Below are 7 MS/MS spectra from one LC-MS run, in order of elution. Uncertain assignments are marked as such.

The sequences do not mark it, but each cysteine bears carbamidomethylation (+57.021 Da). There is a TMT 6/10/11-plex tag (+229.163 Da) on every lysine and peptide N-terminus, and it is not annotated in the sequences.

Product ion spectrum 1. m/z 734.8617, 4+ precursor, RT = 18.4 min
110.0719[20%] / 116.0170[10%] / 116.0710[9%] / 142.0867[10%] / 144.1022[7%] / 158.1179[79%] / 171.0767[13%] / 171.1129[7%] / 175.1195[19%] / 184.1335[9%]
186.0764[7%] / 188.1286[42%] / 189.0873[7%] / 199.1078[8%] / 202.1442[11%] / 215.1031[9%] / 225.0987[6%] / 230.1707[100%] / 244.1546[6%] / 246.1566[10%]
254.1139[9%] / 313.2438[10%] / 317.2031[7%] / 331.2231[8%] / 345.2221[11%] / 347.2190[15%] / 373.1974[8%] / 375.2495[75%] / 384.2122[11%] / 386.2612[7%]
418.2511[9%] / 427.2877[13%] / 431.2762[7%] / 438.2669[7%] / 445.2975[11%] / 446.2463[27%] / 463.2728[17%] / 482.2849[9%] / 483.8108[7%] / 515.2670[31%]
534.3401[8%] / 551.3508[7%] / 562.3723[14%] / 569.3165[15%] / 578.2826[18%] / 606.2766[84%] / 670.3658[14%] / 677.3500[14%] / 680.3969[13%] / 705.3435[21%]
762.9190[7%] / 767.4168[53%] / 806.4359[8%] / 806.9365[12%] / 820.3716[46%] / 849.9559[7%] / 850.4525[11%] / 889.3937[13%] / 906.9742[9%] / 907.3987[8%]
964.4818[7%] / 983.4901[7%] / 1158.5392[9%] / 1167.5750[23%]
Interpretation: SECVDSTDNSSKPSSEPTSHVAR selected as M+1
Reliability: 99%
Matched peaks: 175.1195 y1, 246.1566 y2, 345.2221 y3, 482.2849 y4, 569.3165 y5, 670.3658 y6, 767.4168 y7, 384.2122 y7²⁺, 983.4901 y9, 1167.5750 y11, 762.9190 y12²⁺, 806.4359 y13²⁺, 849.9559 y14²⁺, 906.9742 y15²⁺, 964.4818 y16²⁺, 317.2031 b1, 446.2463 b2, 606.2766 b3, 705.3435 b4, 820.3716 b5, 907.3987 b6, 889.3937 b6-H2O, 418.2511 a2, 578.2826 a3, 677.3500 a4, 171.0767 int. ST-H2O, 171.1129 int. VA, 189.0873 int. ST, 199.1078 int. PT, 215.1031 int. VD, 225.0987 int. SH, 427.2877 int. SK-H2O, 445.2975 int. SK, 110.0719 Imm-H, 230.1707 tag ion, 806.9365 y13²⁺ 13C, 850.4525 y14²⁺ 13C

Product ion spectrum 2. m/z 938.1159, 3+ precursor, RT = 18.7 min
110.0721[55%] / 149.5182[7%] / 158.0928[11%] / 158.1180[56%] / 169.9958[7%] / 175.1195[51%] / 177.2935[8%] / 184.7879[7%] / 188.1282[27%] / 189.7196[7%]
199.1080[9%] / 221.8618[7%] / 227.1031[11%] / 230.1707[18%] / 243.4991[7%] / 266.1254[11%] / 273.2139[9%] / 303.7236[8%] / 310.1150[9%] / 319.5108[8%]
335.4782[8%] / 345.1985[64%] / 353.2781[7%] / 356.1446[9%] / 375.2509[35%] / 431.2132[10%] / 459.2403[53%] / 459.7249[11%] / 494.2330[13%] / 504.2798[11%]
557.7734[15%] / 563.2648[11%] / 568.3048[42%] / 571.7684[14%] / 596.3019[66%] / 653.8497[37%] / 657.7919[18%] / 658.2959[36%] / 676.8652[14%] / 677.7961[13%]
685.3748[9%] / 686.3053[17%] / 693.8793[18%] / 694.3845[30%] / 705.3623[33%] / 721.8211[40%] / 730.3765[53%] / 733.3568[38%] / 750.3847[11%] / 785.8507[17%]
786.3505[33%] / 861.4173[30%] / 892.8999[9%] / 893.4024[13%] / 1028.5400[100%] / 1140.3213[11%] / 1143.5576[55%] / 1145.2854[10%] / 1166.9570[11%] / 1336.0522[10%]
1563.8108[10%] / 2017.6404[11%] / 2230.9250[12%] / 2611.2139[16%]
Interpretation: DNHHQGSHGDGAQVN[+0.9840]GIQPEEISR
Reliability: 90%
Matched peaks: 175.1195 y1, 504.2798 y4, 730.3765 y6, 1028.5400 y9, 1143.5576 y10, 345.1985 b1, 459.2403 b2, 596.3019 b3, 733.3568 b4, 861.4173 b5, 431.2132 b5²⁺, 459.7249 b6²⁺, 571.7684 b8²⁺, 657.7919 b10²⁺, 686.3053 b11²⁺, 721.8211 b12²⁺, 785.8507 b13²⁺, 892.8999 b15²⁺, 158.0928 y1-NH3, 494.2330 b7-H2O²⁺, 677.7961 b11-NH3²⁺, 568.3048 a3, 705.3623 a4, 199.1080 int. PE-CO, 227.1031 int. PE, 266.1254 int. HQ, 310.1150 int. HGD, 356.1446 int. PEE, 110.0721 Imm-H, 230.1707 tag ion, 893.4024 b15²⁺ 13C

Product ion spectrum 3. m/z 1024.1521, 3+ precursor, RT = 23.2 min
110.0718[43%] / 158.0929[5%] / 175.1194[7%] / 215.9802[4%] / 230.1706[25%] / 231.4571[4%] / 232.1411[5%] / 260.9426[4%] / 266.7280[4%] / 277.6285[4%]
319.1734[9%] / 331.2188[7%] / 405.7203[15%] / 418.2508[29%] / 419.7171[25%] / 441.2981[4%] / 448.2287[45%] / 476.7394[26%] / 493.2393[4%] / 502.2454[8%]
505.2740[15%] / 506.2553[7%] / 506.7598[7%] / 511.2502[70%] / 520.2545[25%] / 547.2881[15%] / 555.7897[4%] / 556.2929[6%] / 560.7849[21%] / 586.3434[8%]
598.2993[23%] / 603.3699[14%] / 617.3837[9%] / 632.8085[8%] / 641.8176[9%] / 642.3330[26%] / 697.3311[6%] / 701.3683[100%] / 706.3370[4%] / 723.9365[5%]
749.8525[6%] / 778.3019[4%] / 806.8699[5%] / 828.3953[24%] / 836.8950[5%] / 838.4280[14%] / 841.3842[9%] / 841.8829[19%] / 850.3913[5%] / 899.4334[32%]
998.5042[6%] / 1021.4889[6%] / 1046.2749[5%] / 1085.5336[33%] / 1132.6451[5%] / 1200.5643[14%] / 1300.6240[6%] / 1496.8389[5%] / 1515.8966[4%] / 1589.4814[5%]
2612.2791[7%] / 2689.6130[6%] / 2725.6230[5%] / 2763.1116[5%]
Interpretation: TSPADHGGSVGSESGGSAVDSVAGEHSVSGR selected as M+1
Reliability: 99%
Matched peaks: 175.1194 y1, 232.1411 y2, 319.1734 y3, 505.2740 y5, 642.3330 y6, 828.3953 y8, 899.4334 y9, 998.5042 y10, 1085.5336 y11, 1200.5643 y12, 331.2188 b1, 418.2508 b2, 586.3434 b4, 701.3683 b5, 838.4280 b6, 419.7171 b6²⁺, 448.2287 b7²⁺, 476.7394 b8²⁺, 520.2545 b9²⁺, 598.2993 b11²⁺, 641.8176 b12²⁺, 706.3370 b13²⁺, 749.8525 b14²⁺, 806.8699 b16²⁺, 850.3913 b17²⁺, 158.0929 y1-NH3, 1021.4889 b9-H2O, 511.2502 b9-H2O²⁺, 560.7849 b10-H2O²⁺, 632.8085 b12-H2O²⁺, 697.3311 b13-H2O²⁺, 841.3842 b17-H2O²⁺, 110.0718 Imm-H, 230.1706 tag ion, 841.8829 b17-H2O²⁺ 13C

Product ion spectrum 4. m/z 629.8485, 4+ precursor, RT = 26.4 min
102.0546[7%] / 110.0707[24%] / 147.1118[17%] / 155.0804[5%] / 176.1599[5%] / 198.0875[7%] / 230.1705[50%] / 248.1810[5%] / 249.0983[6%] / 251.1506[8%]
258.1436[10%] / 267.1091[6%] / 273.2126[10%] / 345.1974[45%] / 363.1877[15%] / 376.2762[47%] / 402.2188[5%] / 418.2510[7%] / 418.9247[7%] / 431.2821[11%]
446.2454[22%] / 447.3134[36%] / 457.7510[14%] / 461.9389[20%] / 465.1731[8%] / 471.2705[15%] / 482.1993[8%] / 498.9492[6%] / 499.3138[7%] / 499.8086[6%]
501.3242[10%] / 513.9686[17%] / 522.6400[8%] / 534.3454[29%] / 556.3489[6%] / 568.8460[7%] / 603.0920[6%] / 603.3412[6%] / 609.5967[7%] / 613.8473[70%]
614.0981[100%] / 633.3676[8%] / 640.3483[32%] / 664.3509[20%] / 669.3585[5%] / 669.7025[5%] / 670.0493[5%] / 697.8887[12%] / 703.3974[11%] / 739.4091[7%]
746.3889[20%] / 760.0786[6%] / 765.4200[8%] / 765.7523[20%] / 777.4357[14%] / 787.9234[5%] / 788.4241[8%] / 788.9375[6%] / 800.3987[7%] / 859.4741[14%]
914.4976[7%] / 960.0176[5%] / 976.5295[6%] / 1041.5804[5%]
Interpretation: DTPPKREEM[+15.9949]VLD[-18.0106]DSAK
Reliability: 40%
Could also be: DTPPKREEM[+15.9949]VLDD[-18.0106]SAK, probability 40%
Matched peaks for the first candidate: 376.2762 y1, 447.3134 y2, 534.3454 y3, 746.3889 y5, 859.4741 y6, 345.1974 b1, 446.2454 b2, 640.3483 b4, 499.3138 b5²⁺, 471.2705 b8³⁺, 1041.5804 y8-CH4SO, 568.8460 b6-NH3²⁺, 633.3676 b7-NH3²⁺, 697.8887 b8-NH3²⁺, 418.2510 a2, 613.8473 parent-CH4SO⁴⁺, 102.0546 Imm-E, 230.1705 tag ion, 614.0981 parent-CH4SO⁴⁺ 13C

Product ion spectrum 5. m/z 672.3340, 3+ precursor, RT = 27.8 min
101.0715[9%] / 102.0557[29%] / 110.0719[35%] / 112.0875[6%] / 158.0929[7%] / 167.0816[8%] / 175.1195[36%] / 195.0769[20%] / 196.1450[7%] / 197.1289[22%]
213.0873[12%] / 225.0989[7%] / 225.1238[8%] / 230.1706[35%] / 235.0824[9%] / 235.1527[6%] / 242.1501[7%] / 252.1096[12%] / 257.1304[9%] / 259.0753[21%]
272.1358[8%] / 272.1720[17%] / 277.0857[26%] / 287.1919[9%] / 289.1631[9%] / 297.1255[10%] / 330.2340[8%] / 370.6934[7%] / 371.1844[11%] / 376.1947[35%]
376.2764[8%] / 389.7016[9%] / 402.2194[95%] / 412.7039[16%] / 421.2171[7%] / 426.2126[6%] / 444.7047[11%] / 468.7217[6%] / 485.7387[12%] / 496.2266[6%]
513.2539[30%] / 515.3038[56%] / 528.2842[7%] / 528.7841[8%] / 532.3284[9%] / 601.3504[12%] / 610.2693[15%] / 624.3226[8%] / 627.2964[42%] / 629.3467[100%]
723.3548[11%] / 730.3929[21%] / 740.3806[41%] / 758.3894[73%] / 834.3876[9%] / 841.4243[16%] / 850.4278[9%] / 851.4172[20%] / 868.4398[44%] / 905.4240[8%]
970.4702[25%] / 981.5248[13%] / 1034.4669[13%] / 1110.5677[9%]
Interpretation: GDLNEM[+15.9949]EIQLNHSNR
Reliability: 99%
Matched peaks: 175.1195 y1, 289.1631 y2, 376.1947 y3, 513.2539 y4, 257.1304 y4²⁺, 627.2964 y5, 740.3806 y6, 370.6934 y6²⁺, 868.4398 y7, 981.5248 y8, 1110.5677 y9, 287.1919 b1, 402.2194 b2, 515.3038 b3, 629.3467 b4, 758.3894 b5, 905.4240 b6, 1034.4669 b7, 158.0929 y1-NH3, 272.1358 y2-NH3, 496.2266 y4-NH3, 610.2693 y5-NH3, 723.3548 y6-NH3, 850.4278 y7-H2O, 851.4172 y7-NH3, 426.2126 y7-NH3²⁺, 841.4243 b6-CH4SO, 970.4702 b7-CH4SO, 601.3504 a4, 730.3929 a5, 225.0989 int. HS, 242.1501 int. IQ, 252.1096 int. NH, 259.0753 int. EM[+15.9949]-H2O, 277.0857 int. EM[+15.9949], 101.0715 Imm-Q, 102.0557 Imm-E, 110.0719 Imm-H, 112.0875 Imm-R-NH3, 230.1706 tag ion

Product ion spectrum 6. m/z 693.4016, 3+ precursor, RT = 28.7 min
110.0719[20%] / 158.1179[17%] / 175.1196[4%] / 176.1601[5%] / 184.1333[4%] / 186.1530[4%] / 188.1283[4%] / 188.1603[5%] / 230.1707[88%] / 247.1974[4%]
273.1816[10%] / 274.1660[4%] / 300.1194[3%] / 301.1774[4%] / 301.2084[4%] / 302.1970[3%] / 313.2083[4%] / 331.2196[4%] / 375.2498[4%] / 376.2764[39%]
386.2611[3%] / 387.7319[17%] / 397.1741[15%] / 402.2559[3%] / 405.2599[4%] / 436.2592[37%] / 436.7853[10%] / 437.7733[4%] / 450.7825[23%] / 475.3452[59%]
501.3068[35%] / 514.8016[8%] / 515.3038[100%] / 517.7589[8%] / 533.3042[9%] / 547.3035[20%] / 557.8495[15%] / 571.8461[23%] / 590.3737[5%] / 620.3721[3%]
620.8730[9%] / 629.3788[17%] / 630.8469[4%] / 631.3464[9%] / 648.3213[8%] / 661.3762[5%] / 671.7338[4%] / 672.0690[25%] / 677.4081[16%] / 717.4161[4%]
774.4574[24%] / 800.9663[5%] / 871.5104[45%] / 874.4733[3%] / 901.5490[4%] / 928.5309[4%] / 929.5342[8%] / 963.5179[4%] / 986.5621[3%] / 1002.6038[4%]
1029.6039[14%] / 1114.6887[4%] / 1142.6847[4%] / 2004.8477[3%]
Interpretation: M[+15.9949]TKEEIPPSDVK selected as M+1
Reliability: 98%
Matched peaks: 376.2764 y1, 475.3452 y2, 590.3737 y3, 677.4081 y4, 774.4574 y5, 387.7319 y5²⁺, 871.5104 y6, 436.2592 y6²⁺, 547.3035 b5²⁺, 1029.6039 b5-CH4SO, 1142.6847 b6-CH4SO, 671.7338 parent-CH4SO³⁺, 300.1194 int. PSD, 397.1741 int. PPSD, 230.1707 tag ion, 672.0690 parent-CH4SO³⁺ 13C

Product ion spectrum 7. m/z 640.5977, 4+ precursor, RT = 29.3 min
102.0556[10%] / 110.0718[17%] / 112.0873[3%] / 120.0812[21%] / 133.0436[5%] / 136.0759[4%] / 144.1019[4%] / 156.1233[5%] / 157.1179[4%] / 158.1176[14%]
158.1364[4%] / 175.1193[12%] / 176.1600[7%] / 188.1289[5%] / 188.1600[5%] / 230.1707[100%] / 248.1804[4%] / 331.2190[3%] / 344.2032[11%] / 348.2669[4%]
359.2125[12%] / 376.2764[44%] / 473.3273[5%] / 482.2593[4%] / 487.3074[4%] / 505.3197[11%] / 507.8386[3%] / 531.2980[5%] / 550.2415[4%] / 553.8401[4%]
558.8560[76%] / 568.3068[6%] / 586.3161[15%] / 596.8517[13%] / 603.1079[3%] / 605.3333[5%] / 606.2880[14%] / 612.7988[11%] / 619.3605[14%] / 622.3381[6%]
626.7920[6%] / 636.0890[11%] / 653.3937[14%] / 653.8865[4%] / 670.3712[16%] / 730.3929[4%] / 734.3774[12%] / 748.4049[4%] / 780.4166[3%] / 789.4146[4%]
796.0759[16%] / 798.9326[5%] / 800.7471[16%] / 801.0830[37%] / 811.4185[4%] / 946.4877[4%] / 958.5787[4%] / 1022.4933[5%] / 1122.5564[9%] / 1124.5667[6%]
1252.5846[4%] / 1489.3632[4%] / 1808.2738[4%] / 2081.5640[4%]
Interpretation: ETARFECEISKENEK selected as M+2
Reliability: 99%
Matched peaks: 376.2764 y1, 505.3197 y2, 619.3605 y3, 748.4049 y4, 596.8517 y6²⁺, 653.3937 y7²⁺, 359.2125 b1, 531.2980 b3, 344.2032 b4²⁺, 482.2593 b6²⁺, 1252.5846 b8, 626.7920 b8²⁺, 487.3074 y2-H2O, 730.3929 y4-H2O, 789.4146 y9-NH3²⁺, 670.3712 b4-NH3, 946.4877 b6-NH3, 331.2190 a1, 102.0556 Imm-E, 112.0873 Imm-R-NH3, 120.0812 Imm-F, 133.0436 Imm-C(cam), 230.1707 tag ion

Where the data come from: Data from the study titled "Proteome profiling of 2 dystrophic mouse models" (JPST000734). The origin of the sample is Mus musculus. Conditions of this sample: strain: C57BL/6 background; material: tibialis anterior muscle; health: mixed: healthy and Duchenne muscular dystrophy models; time: 80 weeks of age; multiplexed genotypes: wild type, mdx, mdx52 (3 mice each); fraction: IEF fraction 61. Peptides were generated by digestion with trypsin. Spectra were acquired by HCD fragmentation; the instrument was Q Exactive.